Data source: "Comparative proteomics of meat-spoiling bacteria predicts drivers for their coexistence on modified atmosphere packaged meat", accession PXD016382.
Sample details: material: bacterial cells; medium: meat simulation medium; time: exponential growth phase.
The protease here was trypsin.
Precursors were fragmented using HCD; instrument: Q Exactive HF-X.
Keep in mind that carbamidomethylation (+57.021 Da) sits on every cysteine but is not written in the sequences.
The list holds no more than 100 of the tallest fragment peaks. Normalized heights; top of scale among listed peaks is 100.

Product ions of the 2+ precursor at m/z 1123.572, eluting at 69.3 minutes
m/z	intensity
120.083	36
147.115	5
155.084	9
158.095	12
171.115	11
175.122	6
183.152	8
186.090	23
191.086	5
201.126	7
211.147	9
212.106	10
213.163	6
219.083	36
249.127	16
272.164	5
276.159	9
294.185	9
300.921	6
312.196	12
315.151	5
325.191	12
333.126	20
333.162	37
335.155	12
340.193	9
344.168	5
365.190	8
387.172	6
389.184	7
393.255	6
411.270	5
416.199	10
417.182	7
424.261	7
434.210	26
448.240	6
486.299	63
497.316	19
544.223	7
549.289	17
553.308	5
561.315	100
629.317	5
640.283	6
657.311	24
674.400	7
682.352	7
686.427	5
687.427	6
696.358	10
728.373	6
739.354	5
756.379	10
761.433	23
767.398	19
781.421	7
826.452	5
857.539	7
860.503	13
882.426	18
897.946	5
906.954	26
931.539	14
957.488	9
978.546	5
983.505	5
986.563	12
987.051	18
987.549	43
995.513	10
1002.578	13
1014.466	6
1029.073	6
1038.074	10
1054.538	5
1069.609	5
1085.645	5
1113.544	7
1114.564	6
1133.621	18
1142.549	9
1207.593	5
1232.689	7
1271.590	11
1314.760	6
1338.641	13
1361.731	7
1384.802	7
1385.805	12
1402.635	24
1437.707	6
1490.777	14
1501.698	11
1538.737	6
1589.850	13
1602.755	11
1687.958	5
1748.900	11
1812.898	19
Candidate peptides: {"M[Oxidation]ANPNIVEEVMAAVSIPVM[Oxidation]AK": "90%"}
Modifications: oxidation on M1 and oxidation on M19
Matched intensity: 36%
Source protein: Pyridoxal 5'-phosphate synthase subunit PdxS (pdxS, A0A1D2KR74)
Protein positions: 62-82
Measured neutral mass: 2245.129 Da
Order not fixed by the main ion series: M1-A2, P4-N5, P17-V18, M19-A20
Identified fragments:
m/z 561.315: y5
m/z 219.083: b2
m/z 657.311: b6
m/z 761.433: y7
m/z 333.126: b3
m/z 497.316: y5-64
m/z 1133.621: y11
m/z 1490.777: y14
m/z 931.539: y9
m/z 1002.578: y10
m/z 860.503: y8
m/z 1589.850: y15
m/z 325.191: int(PNI)
m/z 756.379: b7
m/z 155.084: b2-64
m/z 365.190: y3
m/z 1361.731: y13
m/z 424.261: int(PNIV)
m/z 1232.689: y12
m/z 201.126: y2-17
m/z 674.400: y6
m/z 682.352: int(PNIVEE)
m/z 1113.544: b10
m/z 544.223: b5
m/z 640.283: b6-17
m/z 1114.564: prec-18^2
m/z 1014.466: b9
m/z 344.168: int(PVM[Oxidation])
m/z 191.086: a2
m/z 553.308: int(PNIVE)
m/z 739.354: b7-17
m/z 147.115: y1
m/z 629.317: a6